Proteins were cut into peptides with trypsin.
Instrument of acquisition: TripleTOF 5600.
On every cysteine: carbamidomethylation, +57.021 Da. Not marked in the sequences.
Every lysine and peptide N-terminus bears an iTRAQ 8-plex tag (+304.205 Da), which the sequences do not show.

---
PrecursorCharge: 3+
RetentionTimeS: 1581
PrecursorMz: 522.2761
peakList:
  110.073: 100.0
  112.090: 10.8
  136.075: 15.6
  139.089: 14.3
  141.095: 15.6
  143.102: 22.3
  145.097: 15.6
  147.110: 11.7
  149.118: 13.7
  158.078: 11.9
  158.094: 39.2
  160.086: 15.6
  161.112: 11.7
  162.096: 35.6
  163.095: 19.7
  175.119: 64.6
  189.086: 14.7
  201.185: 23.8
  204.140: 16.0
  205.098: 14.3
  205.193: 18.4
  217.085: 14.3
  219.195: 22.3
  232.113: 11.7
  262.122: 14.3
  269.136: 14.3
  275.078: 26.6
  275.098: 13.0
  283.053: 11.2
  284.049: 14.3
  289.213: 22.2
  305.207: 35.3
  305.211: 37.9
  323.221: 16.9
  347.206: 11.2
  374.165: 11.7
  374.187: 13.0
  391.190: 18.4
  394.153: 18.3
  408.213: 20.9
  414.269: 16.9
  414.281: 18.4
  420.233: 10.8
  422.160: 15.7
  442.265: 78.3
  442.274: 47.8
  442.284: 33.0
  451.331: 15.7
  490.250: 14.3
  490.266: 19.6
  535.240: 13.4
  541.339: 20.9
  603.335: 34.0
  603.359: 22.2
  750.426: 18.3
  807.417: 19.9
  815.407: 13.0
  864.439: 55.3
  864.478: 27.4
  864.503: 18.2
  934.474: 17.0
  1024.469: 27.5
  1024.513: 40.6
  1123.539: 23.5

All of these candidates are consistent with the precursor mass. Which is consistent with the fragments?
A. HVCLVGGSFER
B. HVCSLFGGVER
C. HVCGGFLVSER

It's C: HVCGGFLVSER. b and y ions that find a matching peak: 5 for A, 5 for B and 11 for C.

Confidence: very high
Peaks accounted for: immonium H (110.073); y1-NH3 (158.094); y1 (175.119); internal CGG (275.078); whole tag (305.211); y3-NH3 (374.165); y3 (391.190); b5(2+) (408.213); a1 (414.281); b1 (442.274); y4 (490.266); b2 (541.339); y5 (603.335); y6 (750.426); b5 (815.407); y9 (1024.469); y10 (1123.539)